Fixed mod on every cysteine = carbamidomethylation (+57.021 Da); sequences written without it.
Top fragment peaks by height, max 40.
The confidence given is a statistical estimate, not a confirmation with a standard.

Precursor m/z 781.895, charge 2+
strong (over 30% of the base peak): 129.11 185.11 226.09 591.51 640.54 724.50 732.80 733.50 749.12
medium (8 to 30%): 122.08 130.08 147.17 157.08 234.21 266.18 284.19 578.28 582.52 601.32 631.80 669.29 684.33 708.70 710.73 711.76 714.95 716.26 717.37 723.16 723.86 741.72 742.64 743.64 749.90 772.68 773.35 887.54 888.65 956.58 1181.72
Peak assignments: {"y1": 147.17, "y2": 234.21, "y8": 887.54, "y11(2+)": 640.54, "b2": 185.11, "b3": 284.19, "b11(2+)": 601.32, "y1-H2O": 129.11, "y9-H3PO4": 956.58, "y11-H3PO4": 1181.72, "y11-H3PO4(2+)": 591.51, "b3-H2O": 266.18, "b6-H3PO4": 578.28, "a2": 157.08, "precursor-H3PO4(2+)": 732.80}
Best candidate: SPVPKS[Phospho]PVEEAKSK (0.98)
Modified residues: phosphorylation on S6
Elemental formula: C65H112N17O25P
Intensity explained: 49%
Cleavages seen: 6 of 13
Protein match: Neurofilament medium polypeptide (NEFM, P07197)
Position in protein: 680-693
Taxon: Homo sapiens
Neutral mass: 1561.775 Da

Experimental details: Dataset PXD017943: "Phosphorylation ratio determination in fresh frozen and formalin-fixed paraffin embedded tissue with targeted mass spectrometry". The sample was taken from Homo sapiens. Conditions of this sample: material: formalin-fixed paraffin-embedded brain tissue; clinical group: normal brain. Acquisition instrument: Orbitrap Fusion Lumos. Fragment masses are of low resolution, good to about 0.5 m/z.